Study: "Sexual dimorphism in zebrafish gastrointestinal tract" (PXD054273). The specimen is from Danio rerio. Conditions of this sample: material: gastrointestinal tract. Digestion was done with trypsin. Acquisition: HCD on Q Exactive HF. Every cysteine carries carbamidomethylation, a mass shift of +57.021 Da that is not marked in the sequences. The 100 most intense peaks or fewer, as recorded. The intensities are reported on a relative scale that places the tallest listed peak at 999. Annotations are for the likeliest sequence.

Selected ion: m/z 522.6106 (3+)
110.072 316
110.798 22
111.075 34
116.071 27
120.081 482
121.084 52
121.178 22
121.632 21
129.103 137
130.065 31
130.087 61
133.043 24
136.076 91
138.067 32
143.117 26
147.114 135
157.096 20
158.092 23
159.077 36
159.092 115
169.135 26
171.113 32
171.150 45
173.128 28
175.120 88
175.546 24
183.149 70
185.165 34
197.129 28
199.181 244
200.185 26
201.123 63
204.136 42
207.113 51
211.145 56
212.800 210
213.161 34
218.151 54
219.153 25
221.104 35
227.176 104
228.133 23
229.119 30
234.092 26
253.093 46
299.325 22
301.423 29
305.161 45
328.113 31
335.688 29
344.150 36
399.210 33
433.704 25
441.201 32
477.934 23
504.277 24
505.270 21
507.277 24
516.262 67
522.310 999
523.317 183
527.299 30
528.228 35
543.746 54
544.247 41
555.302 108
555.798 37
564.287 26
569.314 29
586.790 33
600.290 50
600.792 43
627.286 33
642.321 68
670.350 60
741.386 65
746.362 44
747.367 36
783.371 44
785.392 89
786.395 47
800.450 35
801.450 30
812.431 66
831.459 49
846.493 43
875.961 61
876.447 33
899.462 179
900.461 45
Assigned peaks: y1+ 147.114, y2+ 204.136, y5+ 527.299, y6+ 642.321, y7+ 741.386, y8+ 812.431, y9+ 899.462, y11++ 555.302, b2+ 227.176, y1-H2O+ 129.103, y1-NH3+ 130.087, a2+ 199.181, internal DDP 328.113, internal LDD 344.150, internal LDDP 441.201, imm H 110.072, imm H iso1 111.075, a2+ iso1 200.185, y9+ iso1 900.461
Call: LLDDPLSAVDSHVGK (0.99)
Formula: C68H112N18O24; Error: +0.2 ppm; Share of listed intensity explained: 28%; Cleavages seen: 9 of 14; Protein: Canalicular multispecific organic anion transporter 1 (abcc2, F1DB26); Cleavage: one end was not made by the enzyme; Residues the ladder does not order: P5-L6, S11-V13